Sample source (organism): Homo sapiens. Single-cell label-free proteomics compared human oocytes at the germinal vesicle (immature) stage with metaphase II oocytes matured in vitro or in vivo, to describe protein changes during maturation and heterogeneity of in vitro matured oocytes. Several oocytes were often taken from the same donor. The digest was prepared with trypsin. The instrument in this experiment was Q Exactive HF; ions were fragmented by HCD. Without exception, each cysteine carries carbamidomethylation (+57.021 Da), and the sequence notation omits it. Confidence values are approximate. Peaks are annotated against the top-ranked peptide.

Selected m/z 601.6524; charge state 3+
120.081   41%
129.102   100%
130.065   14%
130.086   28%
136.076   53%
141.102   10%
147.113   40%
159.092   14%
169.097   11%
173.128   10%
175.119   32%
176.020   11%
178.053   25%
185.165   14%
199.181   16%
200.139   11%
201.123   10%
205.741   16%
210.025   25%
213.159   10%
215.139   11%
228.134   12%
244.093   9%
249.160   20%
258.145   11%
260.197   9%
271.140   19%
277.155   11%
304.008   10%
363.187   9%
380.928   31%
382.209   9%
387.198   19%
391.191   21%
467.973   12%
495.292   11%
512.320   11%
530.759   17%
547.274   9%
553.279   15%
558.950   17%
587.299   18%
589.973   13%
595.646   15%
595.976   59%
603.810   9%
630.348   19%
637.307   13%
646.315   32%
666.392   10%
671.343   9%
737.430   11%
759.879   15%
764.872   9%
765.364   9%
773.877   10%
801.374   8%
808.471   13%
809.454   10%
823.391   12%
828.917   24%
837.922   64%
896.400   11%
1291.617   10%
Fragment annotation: 129.10 is y1-18, 130.09 is y1-17, 147.11 is y1, 169.10 is b2-17, 258.15 is y2-18, 271.14 is GVN internal, 363.19 is y3, 382.21 is b4-17, 495.29 is b5-17, 512.32 is b5, 530.76 is b11(2+), 558.95 is y17(3+), 587.30 is b12(2+), 595.65 is p-18(3+), 595.98 is p-17(3+), 630.35 is y6, 637.31 is y13-18(2+), 646.32 is y13(2+), 666.39 is b7, 671.34 is b14(2+), 737.43 is b8, 759.88 is y15(2+), 808.47 is b9, 828.92 is b17(2+), 837.92 is y17(2+), 896.40 is y8, 1291.62 is y13
Candidates:
- KGVNLPGAAVDLPAVSEK plus a potassium ion in place of a proton (+37.956 Da), site not determined	90%
Protein match: Pyruvate kinase PKM (PKM, P14618)
Organism: Homo sapiens
Neutral mass: 1801.935 Da